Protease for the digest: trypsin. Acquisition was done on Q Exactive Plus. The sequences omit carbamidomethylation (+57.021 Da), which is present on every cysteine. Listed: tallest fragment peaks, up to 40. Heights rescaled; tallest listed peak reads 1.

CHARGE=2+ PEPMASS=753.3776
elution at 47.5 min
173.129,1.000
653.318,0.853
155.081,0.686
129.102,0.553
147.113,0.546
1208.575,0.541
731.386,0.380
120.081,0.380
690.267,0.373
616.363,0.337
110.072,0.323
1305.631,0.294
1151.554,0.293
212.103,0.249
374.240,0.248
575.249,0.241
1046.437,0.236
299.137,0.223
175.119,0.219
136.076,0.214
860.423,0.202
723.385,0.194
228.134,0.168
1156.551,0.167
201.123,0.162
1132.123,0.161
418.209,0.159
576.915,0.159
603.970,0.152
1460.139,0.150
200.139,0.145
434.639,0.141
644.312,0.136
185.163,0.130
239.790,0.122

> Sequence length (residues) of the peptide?
Peptide length = 14 residues.

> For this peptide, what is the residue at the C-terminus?
K = lysine.

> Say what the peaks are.
mz,ion
147.113,y1 +K
374.240,y3 +NL
616.363,y5 +LE
731.386,y6 +D
860.423,y7 +E
1151.554,y10 +GSF
1208.575,y11 +G
1305.631,y12 +P
653.318,y12++
201.123,b2 +SI
129.102,y1-H2O
644.312,y12-H2O++
173.129,a2
155.081,PG internal
200.139,NL-CO internal
212.103,PGG internal
228.134,NL internal
299.137,PGGS internal
120.081,imm. F

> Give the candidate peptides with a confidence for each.
- SIPGGSFEDLENLK (very high, 99%)

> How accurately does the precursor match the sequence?
Using the theoretical m/z of 753.3777, one obtains an error of -0.2 ppm.

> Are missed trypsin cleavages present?
No site was missed.

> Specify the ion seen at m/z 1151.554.
The identity of the m/z 1151.554 peak is y10: the last 10 residues (GSFEDLENLK), charge 1+.

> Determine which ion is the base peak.
m/z 173.129 is assigned as a2, that is, the first 2 residues (SI), charge 1+, minus CO.